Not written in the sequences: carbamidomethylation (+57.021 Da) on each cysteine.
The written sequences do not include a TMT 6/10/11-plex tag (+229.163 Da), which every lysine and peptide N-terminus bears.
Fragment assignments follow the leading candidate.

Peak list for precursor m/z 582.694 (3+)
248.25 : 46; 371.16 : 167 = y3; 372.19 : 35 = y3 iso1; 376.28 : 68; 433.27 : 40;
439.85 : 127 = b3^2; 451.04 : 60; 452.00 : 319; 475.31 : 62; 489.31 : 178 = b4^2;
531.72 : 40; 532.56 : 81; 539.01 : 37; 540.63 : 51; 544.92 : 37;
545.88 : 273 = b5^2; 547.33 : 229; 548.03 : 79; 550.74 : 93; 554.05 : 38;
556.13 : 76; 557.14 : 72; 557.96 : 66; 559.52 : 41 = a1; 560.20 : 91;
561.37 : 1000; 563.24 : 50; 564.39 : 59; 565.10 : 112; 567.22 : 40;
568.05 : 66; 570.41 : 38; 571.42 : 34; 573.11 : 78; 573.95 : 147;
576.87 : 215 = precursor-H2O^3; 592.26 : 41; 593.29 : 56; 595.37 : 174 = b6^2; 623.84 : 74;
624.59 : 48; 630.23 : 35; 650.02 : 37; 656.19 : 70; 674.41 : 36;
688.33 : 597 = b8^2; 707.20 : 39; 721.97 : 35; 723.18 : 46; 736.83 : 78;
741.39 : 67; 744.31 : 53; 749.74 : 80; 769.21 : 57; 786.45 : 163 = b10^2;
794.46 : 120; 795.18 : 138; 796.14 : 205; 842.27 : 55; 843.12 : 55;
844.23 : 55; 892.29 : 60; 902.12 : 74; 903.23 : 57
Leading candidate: KYQVLVGEPVR (prob. 99%)
Mods: only the fixed ones | Monoisotopic mass: 1745.0605 Da | Backbone bonds with an ion: 6 of 10 | Protein's organism: Mus musculus

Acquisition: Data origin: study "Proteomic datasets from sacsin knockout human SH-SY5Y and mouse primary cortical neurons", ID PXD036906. Sample from Mus musculus. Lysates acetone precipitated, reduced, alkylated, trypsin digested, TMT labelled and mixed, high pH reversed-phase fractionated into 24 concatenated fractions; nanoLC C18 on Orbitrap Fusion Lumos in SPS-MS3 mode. Enzyme: trypsin. The spectra were recorded with CID fragmentation. Expect fragment mass errors of up to 0.5 m/z.